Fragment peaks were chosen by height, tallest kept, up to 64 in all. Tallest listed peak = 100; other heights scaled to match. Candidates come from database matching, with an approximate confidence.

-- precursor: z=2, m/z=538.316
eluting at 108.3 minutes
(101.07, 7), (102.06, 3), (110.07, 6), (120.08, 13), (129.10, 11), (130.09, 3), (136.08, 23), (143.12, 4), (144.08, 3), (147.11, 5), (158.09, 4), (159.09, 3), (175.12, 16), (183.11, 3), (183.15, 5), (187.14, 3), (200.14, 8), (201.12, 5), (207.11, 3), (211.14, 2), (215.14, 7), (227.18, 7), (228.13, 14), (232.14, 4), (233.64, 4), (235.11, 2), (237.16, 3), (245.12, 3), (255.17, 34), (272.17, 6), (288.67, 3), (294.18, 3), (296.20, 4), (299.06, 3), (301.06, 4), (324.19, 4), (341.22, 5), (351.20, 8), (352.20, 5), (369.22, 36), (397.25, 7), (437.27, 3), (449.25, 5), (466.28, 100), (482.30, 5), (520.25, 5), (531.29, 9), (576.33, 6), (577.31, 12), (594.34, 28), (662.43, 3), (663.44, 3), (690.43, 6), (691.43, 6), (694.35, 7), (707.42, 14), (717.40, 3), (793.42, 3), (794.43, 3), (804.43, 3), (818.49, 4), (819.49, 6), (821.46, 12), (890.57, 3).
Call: [Formyl]-LLNIQPPPR
P(correct): 90%
Close rivals: nothing close
Elemental formula: C49H82N14O13
Bond coverage: 6 of 8
Protein match: NADH dehydrogenase [ubiquinone] iron-sulfur protein 2, mitochondrial (Ndufs2, Q91WD5)
Residues: 158-166
Taxon: Mus musculus
Precursor neutral mass: 1074.617 Da
Order not fixed by the main ion series: L1-L2
Ion assignments:
101.07: immonium Q
158.09: y1-NH3+
175.12: y1+
200.14: int. LN-CO
227.18: a2+
228.13: int. LN
233.64: y4++
237.16: b2-H2O+
255.17: b2+
272.17: y2+
341.22: a3+
351.20: b3-H2O+
352.20: y3-NH3+
369.22: b3+
449.25: y4-NH3+
466.28: y4+
482.30: b4+
577.31: y5-NH3+
594.34: y5+
804.43: y7-NH3+
821.46: y7+

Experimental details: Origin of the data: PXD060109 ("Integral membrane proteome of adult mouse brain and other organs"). Material from Mus musculus was analysed. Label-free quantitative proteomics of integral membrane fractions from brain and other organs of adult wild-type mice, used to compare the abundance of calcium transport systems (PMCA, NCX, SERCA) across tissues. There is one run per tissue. Conditions of this sample: genotype: wild type; material: skeletal muscle; extract: integral membrane fraction (carbonate-extracted); time: adult. Proteolysis was carried out with trypsin.